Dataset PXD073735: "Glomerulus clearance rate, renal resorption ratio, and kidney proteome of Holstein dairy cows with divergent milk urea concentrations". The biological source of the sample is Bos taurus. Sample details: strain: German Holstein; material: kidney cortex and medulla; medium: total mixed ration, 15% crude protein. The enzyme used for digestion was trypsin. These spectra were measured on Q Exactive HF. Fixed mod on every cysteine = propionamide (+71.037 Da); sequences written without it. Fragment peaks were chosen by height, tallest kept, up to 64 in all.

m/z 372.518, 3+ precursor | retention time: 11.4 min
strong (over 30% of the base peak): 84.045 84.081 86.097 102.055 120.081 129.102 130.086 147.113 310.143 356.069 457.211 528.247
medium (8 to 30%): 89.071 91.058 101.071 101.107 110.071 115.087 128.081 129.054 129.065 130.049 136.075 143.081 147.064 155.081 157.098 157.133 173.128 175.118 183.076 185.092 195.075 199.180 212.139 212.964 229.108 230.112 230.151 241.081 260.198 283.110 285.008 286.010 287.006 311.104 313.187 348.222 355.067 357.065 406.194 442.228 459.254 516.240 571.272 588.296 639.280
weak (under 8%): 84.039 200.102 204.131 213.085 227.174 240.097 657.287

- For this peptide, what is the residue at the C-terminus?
  K = lysine.

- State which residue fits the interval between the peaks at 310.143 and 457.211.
  The difference is 147.068, which corresponds to phenylalanine (F), residue mass 147.068.

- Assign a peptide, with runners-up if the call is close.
  KTTQEAFM[+31.9898]K (90%)

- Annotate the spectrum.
  147.11 y1
310.14 y2
457.21 y3
229.11 y3^2
528.25 y4
657.29 y5
230.15 b2
459.25 b4
588.30 b5
129.10 y1-H2O
130.09 y1-NH3
147.06 y2-NH3^2
639.28 y5-H2O
212.14 b2-H2O
313.19 b3-H2O
157.10 b3-H2O^2
442.23 b4-NH3
571.27 b5-NH3
101.11 a1
84.05 immonium E-H2O
84.08 immonium K-NH3
101.07 immonium Q
102.06 immonium E
120.08 immonium F

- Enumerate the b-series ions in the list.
  b2, b4 and b5.

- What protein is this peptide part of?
  Fructose-bisphosphate aldolase B (ALDOB, Q3T0S5), residues 322 to 330.